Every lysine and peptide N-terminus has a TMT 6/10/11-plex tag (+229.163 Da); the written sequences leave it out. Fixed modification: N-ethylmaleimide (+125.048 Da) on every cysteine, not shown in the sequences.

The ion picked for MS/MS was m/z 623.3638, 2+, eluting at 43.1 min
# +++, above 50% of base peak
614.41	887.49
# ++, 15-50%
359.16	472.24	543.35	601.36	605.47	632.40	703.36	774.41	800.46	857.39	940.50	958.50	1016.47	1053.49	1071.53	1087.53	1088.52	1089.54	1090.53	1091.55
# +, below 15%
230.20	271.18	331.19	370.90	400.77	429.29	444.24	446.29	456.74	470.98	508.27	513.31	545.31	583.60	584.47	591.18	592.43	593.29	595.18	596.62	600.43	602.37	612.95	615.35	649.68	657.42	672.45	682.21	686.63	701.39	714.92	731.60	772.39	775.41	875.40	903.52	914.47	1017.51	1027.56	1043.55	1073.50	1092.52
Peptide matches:
- ELAAWGTLR (prob. 99%)
Modified residues: only the fixed ones; Monoisotopic mass: 1244.7080 Da; Mass error: +4.0 ppm; Protein match: Antigen peptide transporter 1 (Tap1, P21958); Neutral mass: 1244.713 Da
Fragment matches: 271.18 [y2-NH3] | 331.19 [a1] | 359.16 [b1] | 429.29 [y4-NH3] | 446.29 [y4] | 472.24 [b2] | 543.35 [b3] | 632.40 [y5] | 703.36 [y6] | 772.39 [a5] | 774.41 [y7] | 775.41 [y7 13C] | 800.46 [b5] | 857.39 [b6] | 887.49 [y8] | 940.50 [b7-H2O] | 958.50 [b7] | 1043.55 [a8] | 1053.49 [b8-H2O] | 1071.53 [b8]

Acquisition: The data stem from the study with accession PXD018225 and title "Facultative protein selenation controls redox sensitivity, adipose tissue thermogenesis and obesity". Sample: Mus musculus. Digestion was done with trypsin. Recorded with CID fragmentation (instrument: LTQ Orbitrap Velos). Fragment m/z values are accurate only to about 0.5.